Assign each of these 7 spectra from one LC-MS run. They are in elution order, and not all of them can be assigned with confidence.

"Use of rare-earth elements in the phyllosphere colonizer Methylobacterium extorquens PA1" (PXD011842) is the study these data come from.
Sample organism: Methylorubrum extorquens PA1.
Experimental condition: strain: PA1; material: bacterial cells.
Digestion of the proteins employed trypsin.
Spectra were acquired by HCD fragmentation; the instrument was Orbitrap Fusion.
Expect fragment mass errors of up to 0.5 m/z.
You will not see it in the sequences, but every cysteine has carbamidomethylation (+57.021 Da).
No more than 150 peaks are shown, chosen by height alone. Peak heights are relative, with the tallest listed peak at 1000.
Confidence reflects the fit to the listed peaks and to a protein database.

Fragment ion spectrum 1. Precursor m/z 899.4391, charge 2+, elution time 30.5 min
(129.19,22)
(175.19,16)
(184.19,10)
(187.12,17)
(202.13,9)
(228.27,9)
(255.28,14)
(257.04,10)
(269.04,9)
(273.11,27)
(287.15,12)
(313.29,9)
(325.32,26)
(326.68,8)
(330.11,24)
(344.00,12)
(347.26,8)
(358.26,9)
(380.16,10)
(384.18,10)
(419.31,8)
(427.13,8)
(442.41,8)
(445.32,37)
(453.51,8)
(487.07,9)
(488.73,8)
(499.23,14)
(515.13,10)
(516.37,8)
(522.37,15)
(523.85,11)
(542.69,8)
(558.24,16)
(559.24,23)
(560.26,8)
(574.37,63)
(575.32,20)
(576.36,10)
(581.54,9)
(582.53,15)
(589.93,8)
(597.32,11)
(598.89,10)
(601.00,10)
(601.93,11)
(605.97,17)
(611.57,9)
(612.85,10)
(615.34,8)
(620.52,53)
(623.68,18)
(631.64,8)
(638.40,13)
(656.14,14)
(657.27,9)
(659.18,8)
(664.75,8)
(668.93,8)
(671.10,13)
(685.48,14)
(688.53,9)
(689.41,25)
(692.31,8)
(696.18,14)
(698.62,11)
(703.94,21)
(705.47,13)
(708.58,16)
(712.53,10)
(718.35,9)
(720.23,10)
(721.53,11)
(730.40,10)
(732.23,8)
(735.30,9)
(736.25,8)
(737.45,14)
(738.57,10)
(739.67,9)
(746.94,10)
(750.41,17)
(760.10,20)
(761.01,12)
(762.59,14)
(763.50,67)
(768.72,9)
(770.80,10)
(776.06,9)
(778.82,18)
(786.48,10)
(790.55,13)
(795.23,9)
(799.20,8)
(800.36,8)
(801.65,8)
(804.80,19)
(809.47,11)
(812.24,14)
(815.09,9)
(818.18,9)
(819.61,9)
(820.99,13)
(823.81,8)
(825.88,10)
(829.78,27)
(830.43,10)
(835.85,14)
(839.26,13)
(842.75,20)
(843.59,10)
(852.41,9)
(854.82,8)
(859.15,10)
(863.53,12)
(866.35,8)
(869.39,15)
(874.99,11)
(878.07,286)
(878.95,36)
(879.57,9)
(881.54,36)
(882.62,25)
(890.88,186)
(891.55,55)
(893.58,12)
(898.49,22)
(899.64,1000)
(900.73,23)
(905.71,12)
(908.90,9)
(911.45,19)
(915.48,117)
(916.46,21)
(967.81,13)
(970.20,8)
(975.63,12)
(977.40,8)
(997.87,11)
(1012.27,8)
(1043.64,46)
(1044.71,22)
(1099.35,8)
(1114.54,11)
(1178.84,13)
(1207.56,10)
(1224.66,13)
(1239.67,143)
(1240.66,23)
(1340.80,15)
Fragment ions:
y(1)	175.19
y(4)	445.32
y(5)	574.37
y(6)	689.41
y(8)	915.48
y(9)	1043.64
y(11)	1239.67
y(11)^2	620.52
y(12)	1340.80
y(14)^2	763.50
b(2)	202.13
b(3)	273.11
b(4)	330.11
b(6)	559.24
b(12)	1224.66
b(2)-H2O	184.19
b(7)-H2O	638.40
b(8)-H2O	737.45
parent-H2O^2	890.88
b(6) iso1	560.26
y(5) iso1	575.32
y(8) iso1	916.46
y(9) iso1	1044.71
y(11) iso1	1240.66
Match: [Carbamyl]-ASAGQTPVKPEDEAQAR
How sure: fairly confident, 85%
Mass error: -0.9 ppm; Bonds covered: 11 of 16; Protein's organism: Methylorubrum extorquens

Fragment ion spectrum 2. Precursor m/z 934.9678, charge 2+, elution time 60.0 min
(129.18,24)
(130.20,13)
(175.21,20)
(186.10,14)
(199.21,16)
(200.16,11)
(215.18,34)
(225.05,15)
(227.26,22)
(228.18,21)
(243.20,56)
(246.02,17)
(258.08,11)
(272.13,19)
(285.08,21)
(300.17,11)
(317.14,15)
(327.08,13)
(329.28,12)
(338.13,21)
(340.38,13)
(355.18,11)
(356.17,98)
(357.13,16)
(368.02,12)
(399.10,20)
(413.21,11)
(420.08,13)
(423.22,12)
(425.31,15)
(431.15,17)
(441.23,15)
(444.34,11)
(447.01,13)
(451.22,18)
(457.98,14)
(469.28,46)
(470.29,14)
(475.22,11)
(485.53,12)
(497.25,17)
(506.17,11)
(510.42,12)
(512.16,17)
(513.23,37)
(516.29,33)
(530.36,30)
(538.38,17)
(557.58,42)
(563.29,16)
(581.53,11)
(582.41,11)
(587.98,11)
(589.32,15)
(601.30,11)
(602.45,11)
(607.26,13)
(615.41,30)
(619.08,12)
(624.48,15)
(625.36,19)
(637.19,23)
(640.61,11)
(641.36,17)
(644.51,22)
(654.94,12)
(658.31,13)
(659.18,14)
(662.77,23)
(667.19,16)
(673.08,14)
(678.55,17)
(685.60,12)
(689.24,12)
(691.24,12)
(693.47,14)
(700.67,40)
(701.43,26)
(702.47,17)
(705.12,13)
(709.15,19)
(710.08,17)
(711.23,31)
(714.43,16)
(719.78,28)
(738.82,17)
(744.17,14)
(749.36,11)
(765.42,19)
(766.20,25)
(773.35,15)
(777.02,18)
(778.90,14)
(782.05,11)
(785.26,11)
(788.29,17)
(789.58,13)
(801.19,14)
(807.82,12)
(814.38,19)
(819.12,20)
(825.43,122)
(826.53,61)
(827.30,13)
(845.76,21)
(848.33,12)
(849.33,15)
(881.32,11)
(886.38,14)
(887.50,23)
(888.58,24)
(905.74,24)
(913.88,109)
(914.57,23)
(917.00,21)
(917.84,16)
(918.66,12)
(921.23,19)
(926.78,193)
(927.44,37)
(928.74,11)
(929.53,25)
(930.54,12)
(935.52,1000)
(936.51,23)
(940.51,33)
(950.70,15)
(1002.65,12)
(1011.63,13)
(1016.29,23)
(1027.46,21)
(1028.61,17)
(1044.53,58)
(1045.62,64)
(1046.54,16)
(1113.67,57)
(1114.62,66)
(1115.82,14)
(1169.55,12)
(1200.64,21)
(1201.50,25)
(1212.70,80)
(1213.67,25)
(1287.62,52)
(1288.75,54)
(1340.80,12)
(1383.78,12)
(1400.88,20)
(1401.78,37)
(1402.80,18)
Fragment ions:
y(1)	175.21
y(2)	246.02
y(3)	317.14
y(8)	825.43
y(9)	940.51
y(12)^2	641.36
b(3)	420.08
b(7)	814.38
b(8)	929.53
b(9)	1044.53
y(3)-NH3	300.17
y(6)-NH3	582.41
b(9)-NH3	1027.46
parent-NH3^2	926.78
y(8) iso1	826.53
b(8) iso1	930.54
b(9)-NH3 iso1	1028.61
Match: [Carbamyl]-GRYPAILDDPEQGPAAR
How sure: tentative, 60%

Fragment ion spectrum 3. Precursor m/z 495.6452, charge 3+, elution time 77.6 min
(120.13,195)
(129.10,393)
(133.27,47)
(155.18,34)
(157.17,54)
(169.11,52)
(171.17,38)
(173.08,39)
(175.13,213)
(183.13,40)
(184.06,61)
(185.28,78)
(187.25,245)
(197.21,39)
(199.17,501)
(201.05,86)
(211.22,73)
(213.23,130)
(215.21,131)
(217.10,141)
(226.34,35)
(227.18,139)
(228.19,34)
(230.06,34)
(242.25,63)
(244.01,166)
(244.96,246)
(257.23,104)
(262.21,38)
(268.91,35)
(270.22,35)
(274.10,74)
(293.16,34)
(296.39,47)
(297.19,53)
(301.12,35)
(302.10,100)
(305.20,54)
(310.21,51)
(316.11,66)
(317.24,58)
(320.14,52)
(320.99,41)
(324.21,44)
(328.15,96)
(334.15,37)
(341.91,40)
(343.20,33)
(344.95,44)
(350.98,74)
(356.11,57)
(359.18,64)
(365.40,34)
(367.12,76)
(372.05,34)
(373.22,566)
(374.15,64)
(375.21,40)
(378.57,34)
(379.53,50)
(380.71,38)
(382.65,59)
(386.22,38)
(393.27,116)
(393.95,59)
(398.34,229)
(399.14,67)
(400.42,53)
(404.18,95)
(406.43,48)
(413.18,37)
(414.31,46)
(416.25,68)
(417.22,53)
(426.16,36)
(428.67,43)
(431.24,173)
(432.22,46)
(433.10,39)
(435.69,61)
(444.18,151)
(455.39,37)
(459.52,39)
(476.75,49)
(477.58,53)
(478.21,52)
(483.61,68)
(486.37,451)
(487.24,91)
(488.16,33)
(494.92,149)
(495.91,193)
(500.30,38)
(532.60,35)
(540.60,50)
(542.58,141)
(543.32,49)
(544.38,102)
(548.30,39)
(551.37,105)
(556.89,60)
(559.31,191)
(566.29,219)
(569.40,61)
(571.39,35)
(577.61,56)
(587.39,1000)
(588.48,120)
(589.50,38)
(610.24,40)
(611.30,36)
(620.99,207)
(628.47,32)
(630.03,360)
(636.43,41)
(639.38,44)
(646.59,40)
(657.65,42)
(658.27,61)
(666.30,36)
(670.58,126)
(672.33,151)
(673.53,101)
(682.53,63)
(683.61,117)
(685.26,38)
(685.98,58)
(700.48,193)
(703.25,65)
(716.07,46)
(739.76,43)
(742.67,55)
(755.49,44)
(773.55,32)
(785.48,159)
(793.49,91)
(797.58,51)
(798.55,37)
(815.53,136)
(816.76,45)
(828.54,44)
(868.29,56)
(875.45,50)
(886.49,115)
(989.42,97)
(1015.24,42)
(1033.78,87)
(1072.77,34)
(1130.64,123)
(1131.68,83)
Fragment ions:
y(1)	175.13
y(2)	274.10
y(3)	373.22
y(3)^2	187.25
y(4)	486.37
y(5)	587.39
y(6)	700.48
y(7)	815.53
y(8)	886.49
y(8)^2	444.18
y(10)	1130.64
y(10)^2	566.29
y(11)^2	630.03
b(2)	227.18
b(6)	670.58
b(7)	785.48
b(7)^2	393.27
y(5)-H2O	569.40
y(11)-H2O^2	620.99
a(2)	199.17
immonium F	120.13
y(3) iso1	374.15
y(4) iso1	487.24
y(5) iso1	588.48
y(10) iso1	1131.68
Match: ILKPFAN[Deamidated]LTIVVR
How sure: confident, 99%
Mass error: +0.8 ppm; Bonds covered: 10 of 12; Protein's organism: Methylorubrum extorquens

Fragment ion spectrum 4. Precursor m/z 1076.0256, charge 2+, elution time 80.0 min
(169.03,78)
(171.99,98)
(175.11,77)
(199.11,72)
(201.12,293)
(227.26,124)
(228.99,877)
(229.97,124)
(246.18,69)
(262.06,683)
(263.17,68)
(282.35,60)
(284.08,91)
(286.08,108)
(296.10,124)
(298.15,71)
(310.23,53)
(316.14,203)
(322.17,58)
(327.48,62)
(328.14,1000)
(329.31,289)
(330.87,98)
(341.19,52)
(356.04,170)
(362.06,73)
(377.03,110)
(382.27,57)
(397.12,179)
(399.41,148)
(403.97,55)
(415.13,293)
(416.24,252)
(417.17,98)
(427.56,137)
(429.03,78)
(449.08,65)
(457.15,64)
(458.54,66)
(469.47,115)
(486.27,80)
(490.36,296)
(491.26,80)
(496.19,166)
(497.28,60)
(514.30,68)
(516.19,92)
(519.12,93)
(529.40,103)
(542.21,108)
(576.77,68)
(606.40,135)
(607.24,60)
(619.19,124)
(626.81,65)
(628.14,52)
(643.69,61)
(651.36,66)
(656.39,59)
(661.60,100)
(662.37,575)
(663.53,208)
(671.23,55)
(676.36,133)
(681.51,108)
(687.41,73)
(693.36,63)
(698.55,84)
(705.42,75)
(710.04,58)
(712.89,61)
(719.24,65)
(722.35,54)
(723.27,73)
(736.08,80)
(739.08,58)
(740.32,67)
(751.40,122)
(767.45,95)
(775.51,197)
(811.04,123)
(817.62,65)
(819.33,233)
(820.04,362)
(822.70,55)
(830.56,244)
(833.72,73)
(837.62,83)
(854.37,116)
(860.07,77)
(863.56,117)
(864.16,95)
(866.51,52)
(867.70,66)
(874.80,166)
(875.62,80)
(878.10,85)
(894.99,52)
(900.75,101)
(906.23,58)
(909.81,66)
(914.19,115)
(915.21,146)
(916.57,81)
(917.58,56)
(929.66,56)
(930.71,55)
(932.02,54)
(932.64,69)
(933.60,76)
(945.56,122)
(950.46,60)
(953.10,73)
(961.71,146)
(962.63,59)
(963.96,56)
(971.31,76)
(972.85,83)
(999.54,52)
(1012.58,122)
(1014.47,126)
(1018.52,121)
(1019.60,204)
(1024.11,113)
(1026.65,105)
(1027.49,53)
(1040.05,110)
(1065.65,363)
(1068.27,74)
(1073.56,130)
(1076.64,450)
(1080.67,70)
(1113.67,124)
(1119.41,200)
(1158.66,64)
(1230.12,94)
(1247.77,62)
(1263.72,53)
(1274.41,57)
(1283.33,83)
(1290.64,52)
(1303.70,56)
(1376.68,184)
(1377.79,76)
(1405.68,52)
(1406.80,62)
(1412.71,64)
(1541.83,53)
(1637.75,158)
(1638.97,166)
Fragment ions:
y(1)	175.11
y(2)	262.06
y(3)	377.03
y(4)	490.36
y(6)	662.37
y(7)	775.51
y(9)	961.71
y(10)	1018.52
y(11)	1119.41
y(15)	1637.75
y(15)^2	819.33
y(19)^2	1026.65
b(2)	228.99
b(3)	328.14
b(5)	514.30
b(7)	740.32
b(13)	1376.68
b(3)-H2O	310.23
b(5)-H2O	496.19
b(7)-H2O	722.35
b(9)-H2O	1014.47
a(2)	201.12
a(4)	399.41
a(5)	486.27
y(4) iso1	491.26
b(5)-H2O iso1	497.28
y(6) iso1	663.53
y(9) iso1	962.63
b(13) iso1	1377.79
Match: VEVVSPEEYTGSVIGDLN[Deamidated]SR
How sure: confident, 98%
Mass error: -0.6 ppm; Bonds covered: 14 of 19; Protein's organism: Methylorubrum extorquens

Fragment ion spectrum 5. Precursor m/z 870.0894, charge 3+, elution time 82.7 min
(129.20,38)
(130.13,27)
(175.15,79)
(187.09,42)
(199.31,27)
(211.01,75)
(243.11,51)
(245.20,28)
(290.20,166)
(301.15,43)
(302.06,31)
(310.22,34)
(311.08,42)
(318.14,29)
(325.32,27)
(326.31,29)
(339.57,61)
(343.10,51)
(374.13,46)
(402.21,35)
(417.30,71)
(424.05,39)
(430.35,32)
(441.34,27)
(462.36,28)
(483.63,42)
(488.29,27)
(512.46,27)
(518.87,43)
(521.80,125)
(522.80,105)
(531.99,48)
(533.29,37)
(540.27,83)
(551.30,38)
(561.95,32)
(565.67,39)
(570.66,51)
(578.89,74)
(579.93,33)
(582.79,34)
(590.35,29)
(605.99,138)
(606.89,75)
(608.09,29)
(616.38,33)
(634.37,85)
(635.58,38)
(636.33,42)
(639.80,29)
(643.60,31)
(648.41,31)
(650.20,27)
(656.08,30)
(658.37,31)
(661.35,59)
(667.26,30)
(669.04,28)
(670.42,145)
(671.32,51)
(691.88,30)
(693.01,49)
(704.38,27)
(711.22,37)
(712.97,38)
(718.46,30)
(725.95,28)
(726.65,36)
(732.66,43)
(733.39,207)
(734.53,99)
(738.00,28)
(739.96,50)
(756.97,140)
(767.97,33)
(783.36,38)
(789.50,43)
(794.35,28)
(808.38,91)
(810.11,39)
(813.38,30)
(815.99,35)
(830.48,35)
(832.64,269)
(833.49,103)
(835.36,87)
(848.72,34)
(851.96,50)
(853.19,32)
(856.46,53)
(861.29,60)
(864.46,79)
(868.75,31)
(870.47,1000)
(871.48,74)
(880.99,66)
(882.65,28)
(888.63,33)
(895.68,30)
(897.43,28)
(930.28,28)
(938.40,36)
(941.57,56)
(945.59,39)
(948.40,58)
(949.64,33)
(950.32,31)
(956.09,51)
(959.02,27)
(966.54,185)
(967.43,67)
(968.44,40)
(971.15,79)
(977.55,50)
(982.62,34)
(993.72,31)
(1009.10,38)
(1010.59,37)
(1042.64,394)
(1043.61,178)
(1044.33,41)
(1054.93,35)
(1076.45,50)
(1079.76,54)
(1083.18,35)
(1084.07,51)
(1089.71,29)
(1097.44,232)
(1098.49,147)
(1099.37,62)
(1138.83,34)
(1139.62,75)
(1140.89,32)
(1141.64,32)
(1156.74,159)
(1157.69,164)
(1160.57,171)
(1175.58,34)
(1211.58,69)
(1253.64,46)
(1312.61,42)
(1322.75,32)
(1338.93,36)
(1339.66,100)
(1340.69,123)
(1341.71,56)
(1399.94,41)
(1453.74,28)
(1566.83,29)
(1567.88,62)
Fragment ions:
y(1)	175.15
y(2)	290.20
y(5)	634.37
y(6)	733.39
y(8)	945.59
y(9)	1042.64
y(9)^2	521.80
y(10)	1156.74
y(10)^2	578.89
b(6)	808.38
b(8)	966.54
b(9)	1097.44
b(10)^2	605.99
b(11)	1339.66
b(11)^2	670.42
b(13)	1566.83
y(5)-H2O	616.38
y(10)-NH3	1139.62
b(8)-H2O	948.40
b(11)-H2O^2	661.35
b(14)^2 or y(7)	832.64
y(6) iso1	734.53
b(8) iso1	967.43
y(9) iso1	1043.61
b(9) iso1	1098.49
Match: [Carbamyl]-AFRDCDGTMLEINPLVVTKDDR
How sure: leaning, 75%

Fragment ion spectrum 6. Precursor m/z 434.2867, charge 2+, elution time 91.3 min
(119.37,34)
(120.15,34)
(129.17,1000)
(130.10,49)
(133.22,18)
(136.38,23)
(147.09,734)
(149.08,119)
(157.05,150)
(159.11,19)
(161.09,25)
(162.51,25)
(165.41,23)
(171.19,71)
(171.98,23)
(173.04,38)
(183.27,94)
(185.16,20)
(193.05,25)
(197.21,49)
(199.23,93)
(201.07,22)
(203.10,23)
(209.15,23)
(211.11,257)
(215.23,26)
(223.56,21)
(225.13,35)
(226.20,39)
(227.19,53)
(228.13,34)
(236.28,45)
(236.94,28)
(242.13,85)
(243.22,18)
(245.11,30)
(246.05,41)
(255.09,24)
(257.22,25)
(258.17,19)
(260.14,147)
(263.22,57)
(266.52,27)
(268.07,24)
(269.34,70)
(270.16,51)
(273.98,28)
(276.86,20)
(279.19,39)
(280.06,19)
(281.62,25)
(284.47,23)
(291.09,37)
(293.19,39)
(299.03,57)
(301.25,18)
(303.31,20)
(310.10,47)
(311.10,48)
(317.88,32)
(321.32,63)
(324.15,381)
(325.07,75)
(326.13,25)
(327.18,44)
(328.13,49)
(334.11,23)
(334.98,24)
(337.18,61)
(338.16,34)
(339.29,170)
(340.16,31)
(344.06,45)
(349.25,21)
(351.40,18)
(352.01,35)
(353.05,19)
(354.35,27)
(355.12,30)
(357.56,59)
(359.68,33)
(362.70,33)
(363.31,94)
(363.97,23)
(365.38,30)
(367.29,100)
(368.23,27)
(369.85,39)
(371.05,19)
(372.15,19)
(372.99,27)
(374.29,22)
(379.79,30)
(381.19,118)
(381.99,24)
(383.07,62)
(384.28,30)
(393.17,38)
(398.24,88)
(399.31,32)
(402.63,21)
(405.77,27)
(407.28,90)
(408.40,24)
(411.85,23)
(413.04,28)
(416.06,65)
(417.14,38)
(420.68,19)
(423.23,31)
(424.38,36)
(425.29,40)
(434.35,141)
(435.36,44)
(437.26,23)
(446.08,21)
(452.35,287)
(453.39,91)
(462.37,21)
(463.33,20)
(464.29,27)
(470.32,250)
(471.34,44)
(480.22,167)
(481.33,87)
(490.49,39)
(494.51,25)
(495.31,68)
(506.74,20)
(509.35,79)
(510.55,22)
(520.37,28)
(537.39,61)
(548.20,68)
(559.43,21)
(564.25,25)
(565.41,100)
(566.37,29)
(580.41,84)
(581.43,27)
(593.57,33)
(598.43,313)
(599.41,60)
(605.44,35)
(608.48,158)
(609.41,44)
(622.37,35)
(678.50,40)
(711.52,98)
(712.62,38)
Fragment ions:
y(2)	147.09
y(3)	260.14
y(5)	470.32
y(6)	598.43
y(7)	711.52
b(1)	157.05
b(3)	398.24
b(4)	495.31
b(5)	608.48
y(5)-H2O	452.35
b(3)-NH3	381.19
a(1)	129.17
y(3)-H2O or a(2)	242.13
a(5) or y(6)-H2O	580.41
b(3)-NH3 iso1	381.99
b(3) iso1	399.31
y(5)-H2O iso1	453.39
y(5) iso1	471.34
y(6) iso1	599.41
b(5) iso1	609.41
y(7) iso1	712.62
Match: [Carbamyl]-IIKPILGA
How sure: fairly confident, 90%
Mass error: -0.1 ppm; Bonds covered: 6 of 7

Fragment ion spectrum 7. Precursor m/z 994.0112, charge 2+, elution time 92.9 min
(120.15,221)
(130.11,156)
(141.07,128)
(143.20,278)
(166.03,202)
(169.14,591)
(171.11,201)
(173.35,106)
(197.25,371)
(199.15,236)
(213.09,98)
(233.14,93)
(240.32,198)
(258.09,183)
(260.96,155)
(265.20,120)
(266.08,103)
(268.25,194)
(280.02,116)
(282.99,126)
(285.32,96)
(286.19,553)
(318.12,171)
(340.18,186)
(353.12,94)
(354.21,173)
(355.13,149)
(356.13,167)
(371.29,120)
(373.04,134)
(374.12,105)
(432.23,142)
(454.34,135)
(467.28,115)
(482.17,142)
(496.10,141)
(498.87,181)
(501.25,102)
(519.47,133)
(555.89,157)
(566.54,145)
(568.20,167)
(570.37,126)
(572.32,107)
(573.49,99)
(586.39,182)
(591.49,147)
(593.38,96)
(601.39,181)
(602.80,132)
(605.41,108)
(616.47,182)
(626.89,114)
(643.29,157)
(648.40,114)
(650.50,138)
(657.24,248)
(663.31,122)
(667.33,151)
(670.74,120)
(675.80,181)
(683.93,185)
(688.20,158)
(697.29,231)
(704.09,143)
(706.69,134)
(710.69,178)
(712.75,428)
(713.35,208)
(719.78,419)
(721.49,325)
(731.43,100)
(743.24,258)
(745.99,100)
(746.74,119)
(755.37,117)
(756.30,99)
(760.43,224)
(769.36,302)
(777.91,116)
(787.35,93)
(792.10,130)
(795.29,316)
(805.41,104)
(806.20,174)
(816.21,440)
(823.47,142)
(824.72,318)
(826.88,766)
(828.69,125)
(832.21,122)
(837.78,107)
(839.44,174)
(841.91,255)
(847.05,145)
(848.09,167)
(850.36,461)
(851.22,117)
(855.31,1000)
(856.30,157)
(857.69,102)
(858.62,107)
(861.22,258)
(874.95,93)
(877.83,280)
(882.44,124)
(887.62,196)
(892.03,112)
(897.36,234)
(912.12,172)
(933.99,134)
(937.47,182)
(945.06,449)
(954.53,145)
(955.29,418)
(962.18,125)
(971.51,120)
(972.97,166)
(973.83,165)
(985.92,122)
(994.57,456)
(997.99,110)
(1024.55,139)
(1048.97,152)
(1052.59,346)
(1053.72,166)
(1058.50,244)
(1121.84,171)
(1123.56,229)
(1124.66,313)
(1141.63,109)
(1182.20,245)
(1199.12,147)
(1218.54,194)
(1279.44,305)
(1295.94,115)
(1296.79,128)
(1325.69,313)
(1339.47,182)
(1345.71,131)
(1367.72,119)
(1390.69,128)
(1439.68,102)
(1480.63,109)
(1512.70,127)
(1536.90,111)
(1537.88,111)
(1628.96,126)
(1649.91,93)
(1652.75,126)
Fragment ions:
y(1)	166.03
b(2)	197.25
b(3)	268.25
b(5)	454.34
b(8)	824.72
b(10)	1052.59
b(11)	1123.56
b(14)^2	712.75
b(15)	1536.90
b(17)^2	855.31
b(7)-H2O	650.50
a(2)	169.14
a(3)	240.32
immonium F	120.15
b(10) iso1	1053.72
b(15) iso1	1537.88
Match: VPAADTIRLDAN[Deamidated]GQIDGLF
How sure: leaning, 75%
Alternatives: VPAADTIRLDANGQ[Deamidated]IDGLF [doubtful, 10%]
Protein's organism: Methylorubrum extorquens